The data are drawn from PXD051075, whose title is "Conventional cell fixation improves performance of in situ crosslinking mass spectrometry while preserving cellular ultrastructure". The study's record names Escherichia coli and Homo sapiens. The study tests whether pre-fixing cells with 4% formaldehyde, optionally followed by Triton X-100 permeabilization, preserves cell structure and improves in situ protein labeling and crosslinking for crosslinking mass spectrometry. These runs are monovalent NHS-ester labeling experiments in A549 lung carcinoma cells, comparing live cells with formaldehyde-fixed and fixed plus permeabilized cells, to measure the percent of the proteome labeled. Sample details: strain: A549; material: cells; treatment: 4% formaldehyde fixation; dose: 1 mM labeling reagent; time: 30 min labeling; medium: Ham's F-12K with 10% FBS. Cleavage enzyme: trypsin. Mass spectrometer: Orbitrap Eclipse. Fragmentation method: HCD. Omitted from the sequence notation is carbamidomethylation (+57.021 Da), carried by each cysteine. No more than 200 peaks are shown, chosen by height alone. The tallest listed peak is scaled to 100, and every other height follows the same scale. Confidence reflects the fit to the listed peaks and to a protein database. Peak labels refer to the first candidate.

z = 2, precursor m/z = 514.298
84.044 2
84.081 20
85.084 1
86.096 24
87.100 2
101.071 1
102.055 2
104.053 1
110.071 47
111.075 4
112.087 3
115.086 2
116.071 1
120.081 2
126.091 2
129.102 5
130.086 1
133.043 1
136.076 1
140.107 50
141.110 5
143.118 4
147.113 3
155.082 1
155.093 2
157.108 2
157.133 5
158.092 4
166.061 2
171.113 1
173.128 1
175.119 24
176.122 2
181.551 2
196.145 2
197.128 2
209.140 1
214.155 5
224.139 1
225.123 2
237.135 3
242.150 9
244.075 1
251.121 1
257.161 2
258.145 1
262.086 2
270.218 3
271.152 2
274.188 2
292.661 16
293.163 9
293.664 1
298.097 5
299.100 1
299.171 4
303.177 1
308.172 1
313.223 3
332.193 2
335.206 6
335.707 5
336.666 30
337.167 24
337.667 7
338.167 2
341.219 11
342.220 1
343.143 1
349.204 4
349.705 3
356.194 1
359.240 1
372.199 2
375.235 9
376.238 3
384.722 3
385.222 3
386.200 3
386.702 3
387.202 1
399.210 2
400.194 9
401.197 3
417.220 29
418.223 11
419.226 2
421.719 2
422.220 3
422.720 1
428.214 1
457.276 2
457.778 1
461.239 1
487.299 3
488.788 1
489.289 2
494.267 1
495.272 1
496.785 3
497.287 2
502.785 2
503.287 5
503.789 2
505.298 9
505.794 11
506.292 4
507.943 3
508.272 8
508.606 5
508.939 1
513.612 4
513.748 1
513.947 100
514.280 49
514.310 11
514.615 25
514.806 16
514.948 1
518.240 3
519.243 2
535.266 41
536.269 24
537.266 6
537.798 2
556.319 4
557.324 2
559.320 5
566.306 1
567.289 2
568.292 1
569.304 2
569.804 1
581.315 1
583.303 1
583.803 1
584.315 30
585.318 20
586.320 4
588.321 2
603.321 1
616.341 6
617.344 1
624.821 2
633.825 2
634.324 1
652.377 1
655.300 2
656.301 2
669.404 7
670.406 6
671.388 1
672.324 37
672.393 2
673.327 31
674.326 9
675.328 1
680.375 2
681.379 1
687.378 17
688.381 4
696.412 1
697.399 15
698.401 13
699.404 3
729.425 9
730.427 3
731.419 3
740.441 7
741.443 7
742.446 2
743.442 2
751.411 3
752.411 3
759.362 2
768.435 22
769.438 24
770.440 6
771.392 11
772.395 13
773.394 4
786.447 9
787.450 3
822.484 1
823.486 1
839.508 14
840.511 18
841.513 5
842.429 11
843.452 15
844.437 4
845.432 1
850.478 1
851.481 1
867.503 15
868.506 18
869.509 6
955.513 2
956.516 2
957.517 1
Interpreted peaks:
175.119	y1+
359.240	y2+
487.299	y3+
616.341	y4+
687.378	y5+
786.447	y6+
242.150	b2+
341.219	b3+
271.152	b5++
157.108	y1-H2O+
158.092	y1-NH3+
768.435	y6-H2O+
384.722	y6-H2O++
224.139	b2-H2O+
225.123	b2-NH3+
157.133	a1+
214.155	a2+
313.223	a3+
505.298	prec-H2O++
84.044	imm. E-H2O
101.071	imm. Q
102.055	imm. E
112.087	imm. R-NH3
176.122	y1+ M+1
342.220	b3+ M+1
617.344	y4+ M+1
688.381	y5+ M+1
787.450	y6+ M+1
Likeliest peptide: K[+56.0262]GVAEQK[+56.0262]R
Reliability: strong
Modified residues: propionylation on K1 and propionylation on K7; Chemical formula: C44H78N14O14; Calculated monoisotopic mass: 1026.5822 Da; Matched intensity: 12%; Bond coverage: 6 of 7; Protein: DNA-dependent protein kinase catalytic subunit (PRKDC, P78527); Species: Homo sapiens; Order taken from the database: K1-G2